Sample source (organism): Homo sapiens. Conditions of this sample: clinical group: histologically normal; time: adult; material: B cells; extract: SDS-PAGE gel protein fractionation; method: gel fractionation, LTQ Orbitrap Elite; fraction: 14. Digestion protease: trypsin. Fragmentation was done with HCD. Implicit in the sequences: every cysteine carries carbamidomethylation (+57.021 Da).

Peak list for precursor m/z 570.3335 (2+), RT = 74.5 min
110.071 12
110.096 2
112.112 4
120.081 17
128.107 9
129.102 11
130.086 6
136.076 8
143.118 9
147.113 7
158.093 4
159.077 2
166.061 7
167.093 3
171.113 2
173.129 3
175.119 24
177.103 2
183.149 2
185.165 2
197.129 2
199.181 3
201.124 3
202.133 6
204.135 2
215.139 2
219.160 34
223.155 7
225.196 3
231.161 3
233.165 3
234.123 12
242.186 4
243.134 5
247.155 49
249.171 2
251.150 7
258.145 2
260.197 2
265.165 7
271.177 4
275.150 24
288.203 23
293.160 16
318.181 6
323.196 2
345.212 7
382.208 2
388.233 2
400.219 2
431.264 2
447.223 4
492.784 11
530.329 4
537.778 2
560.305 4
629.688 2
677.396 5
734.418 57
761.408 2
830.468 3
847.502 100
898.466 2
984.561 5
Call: (+42.01)-LHLGFIEIR - very strong, 99%
Molecular formula: C54H86N14O13; Calculated monoisotopic mass: 1138.6499 Da; Mass error: +2.3 ppm; Species: Homo sapiens; Precursor neutral mass: 1138.652 Da; Order not fixed by the main ion series: I6-E7
Peak identities:
y1	175.119
y2	288.203
y4	530.329
y5	677.396
y6	734.418
y7	847.502
y8	984.561
y8^2	492.784
b2	293.160
y1-NH3	158.093
y2-NH3	271.177
y3-NH3	400.219
y7-NH3	830.468
b2-H2O	275.150
b3-H2O	388.233
a1	128.107
a2	265.165
int. LG-CO	143.118
int. LG	171.113
int. IE-CO	215.139
int. HL-CO	223.155
int. IE	243.134
int. HL	251.150
int. LGF	318.181
int. LGFI	431.264
int. GFIE	447.223
H immonium	110.071
F immonium	120.081